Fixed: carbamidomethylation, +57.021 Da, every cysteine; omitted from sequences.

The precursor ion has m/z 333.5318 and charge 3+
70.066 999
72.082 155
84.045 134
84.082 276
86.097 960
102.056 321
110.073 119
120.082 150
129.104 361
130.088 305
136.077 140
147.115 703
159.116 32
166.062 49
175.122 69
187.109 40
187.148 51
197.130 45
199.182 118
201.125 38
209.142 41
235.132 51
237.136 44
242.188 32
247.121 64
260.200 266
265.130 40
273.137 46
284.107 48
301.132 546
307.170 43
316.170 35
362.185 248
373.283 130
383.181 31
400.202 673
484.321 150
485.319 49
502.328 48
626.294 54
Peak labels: {"imm P": 70.066, "imm L/I": 86.097, "y1": 147.115, "b3": 400.202, "b2": 301.132, "y1-H2O": 129.104, "imm E": 102.056, "y1-NH3": 130.088, "imm K-NH3": 84.082, "y2": 260.200, "imm V": 72.082, "y4-H2O": 484.321, "imm Y": 136.077, "imm E-H2O": 84.045, "y3": 373.283, "imm H": 110.073, "b5": 626.294, "y3^2": 187.148, "y4": 502.328, "a2": 273.137, "int VP": 197.130, "int HV": 237.136, "int HV-CO": 209.142, "y2-H2O": 242.188}
Match: YHVPELIK (confidence 0.99)
Elemental formula: C48H75N11O12
Monoisotopic mass: 997.5597 Da
Error: +13.9 ppm
Cleavages seen: 6 of 7
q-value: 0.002
Source protein: Leucine-rich PPR motif-containing protein, mitochondrial (LRPPRC, P42704)
Residues: 633-640
Species: Homo sapiens
Neutral mass: 997.574 Da

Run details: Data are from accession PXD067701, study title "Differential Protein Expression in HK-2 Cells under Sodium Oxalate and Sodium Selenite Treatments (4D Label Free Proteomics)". The sample material stems from Homo sapiens. Sample conditions: strain: HK-2; material: cells. The proteins underwent trypsin digestion. Precursors were fragmented using HCD; instrument: Q Exactive.